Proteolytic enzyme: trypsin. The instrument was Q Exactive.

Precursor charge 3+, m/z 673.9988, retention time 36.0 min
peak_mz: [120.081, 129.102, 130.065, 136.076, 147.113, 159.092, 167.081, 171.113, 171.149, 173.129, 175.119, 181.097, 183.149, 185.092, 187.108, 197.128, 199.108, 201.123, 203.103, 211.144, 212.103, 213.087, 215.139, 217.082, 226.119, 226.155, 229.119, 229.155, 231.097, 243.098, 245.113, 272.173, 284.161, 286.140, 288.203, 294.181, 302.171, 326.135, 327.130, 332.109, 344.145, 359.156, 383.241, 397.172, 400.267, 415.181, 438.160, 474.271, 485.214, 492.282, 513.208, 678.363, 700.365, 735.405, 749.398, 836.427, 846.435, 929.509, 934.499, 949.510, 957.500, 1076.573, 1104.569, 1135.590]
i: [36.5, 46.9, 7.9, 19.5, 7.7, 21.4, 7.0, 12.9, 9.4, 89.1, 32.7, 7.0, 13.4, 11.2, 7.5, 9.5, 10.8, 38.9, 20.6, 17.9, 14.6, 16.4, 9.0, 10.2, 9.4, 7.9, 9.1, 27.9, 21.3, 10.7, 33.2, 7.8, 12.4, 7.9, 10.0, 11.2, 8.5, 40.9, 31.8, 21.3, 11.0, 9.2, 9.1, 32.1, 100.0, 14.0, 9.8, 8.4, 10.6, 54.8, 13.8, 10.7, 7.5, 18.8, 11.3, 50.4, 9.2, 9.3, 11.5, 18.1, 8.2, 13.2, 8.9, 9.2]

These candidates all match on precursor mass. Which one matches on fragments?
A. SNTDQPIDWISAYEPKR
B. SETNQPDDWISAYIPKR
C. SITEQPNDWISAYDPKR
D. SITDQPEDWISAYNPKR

C, namely SITEQPNDWISAYDPKR. Matched b and y ions per candidate: 2 for A, 3 for B, 9 for C and 4 for D.

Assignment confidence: near certain
Peak identities:
136.076: imm. Y
159.092: imm. W
173.129: a2
175.119: y1
201.123: b2
284.161: b3-H2O
302.171: b3
327.130: internal PND
359.156: internal TEQ
383.241: y3-NH3
400.267: y3
513.208: internal PNDW
678.363: y5
749.398: y6
836.427: y7
949.510: y8
1135.590: y9